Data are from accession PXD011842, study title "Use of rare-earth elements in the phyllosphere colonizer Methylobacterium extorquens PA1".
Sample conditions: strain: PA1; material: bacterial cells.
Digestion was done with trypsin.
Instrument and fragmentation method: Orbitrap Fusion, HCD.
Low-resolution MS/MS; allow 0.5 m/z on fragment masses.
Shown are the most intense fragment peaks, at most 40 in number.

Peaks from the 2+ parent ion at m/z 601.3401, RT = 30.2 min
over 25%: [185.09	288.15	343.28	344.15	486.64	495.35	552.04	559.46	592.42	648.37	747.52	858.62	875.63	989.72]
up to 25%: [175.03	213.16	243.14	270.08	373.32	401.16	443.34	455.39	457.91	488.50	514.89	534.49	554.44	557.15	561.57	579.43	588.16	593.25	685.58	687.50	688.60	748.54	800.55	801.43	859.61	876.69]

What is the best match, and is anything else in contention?
VLNKVC[+57.0215]DVVR
P(correct): 0.99
Competing matches: none

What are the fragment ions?
495.35 → y8^2
747.52 → y6
648.37 → y5
592.42 → prec-18^2
989.72 → y8
552.04 → y9^2
185.09 → a2
875.63 → y7
373.32 → y3
748.54 → y6 iso1
175.03 → y1
213.16 → b2
876.69 → y7 iso1
554.44 → b5
488.50 → y4
455.39 → b4